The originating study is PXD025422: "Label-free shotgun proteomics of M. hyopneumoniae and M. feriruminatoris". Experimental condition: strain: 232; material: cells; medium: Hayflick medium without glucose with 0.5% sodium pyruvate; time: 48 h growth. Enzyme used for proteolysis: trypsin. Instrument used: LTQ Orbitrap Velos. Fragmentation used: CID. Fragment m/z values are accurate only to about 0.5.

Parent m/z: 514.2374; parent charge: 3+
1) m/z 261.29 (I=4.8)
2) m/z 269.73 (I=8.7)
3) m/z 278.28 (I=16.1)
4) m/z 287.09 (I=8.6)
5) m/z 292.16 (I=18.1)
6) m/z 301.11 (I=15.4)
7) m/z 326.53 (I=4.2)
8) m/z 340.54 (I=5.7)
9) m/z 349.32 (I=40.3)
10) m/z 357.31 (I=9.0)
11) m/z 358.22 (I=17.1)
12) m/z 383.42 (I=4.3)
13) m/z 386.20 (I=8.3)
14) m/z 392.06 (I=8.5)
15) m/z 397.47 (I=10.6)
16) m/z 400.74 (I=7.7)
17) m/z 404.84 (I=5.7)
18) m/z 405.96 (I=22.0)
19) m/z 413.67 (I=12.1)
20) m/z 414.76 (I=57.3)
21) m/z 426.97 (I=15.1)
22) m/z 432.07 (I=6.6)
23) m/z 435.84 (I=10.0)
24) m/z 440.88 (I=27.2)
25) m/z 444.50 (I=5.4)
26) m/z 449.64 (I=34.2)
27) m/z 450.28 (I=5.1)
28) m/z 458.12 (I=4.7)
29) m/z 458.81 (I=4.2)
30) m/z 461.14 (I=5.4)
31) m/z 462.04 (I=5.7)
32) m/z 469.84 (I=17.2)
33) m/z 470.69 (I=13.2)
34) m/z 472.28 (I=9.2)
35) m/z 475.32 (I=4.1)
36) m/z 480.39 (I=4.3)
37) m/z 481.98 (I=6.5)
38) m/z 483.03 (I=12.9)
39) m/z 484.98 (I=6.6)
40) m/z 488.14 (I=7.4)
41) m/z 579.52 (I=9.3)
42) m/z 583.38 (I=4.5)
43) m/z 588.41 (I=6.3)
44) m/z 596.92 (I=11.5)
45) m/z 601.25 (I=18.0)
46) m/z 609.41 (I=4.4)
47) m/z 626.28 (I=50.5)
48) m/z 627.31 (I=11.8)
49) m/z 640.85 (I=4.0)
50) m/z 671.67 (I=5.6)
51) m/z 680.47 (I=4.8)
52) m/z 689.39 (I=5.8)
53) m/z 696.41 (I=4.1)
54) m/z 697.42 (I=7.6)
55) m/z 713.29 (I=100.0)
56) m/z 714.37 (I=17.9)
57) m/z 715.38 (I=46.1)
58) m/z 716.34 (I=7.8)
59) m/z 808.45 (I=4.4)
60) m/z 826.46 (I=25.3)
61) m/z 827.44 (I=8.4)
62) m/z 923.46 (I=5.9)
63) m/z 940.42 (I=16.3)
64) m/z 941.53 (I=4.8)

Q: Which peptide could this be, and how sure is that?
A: RDNNTNLSNYSDK (99%)

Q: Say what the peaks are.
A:
* 713.29 = y6
* 414.76 = b7++
* 626.28 = y5
* 715.38 = b6
* 349.32 = y3 or b6-H2O++
* 826.46 = y7
* 601.25 = b5
* 714.37 = y6 iso1
* 358.22 = a3 or b6++
* 940.42 = y8
* 301.11 = b5++
* 413.67 = y7++
* 627.31 = y5 iso1
* 596.92 = b10++
* 357.31 = y6++
* 827.44 = y7 iso1
* 386.20 = b3
* 716.34 = b6 iso1
* 923.46 = y8-NH3
* 941.53 = y8 iso1
* 458.12 = b8++

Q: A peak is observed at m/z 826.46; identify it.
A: Peak at m/z 826.46, assigned y7: the last 7 residues (LSNYSDK), charge 1+.

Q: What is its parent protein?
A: Uncharacterized protein (mhp493, Q600G2, Mesomycoplasma hyopneumoniae), residues 1415 to 1427.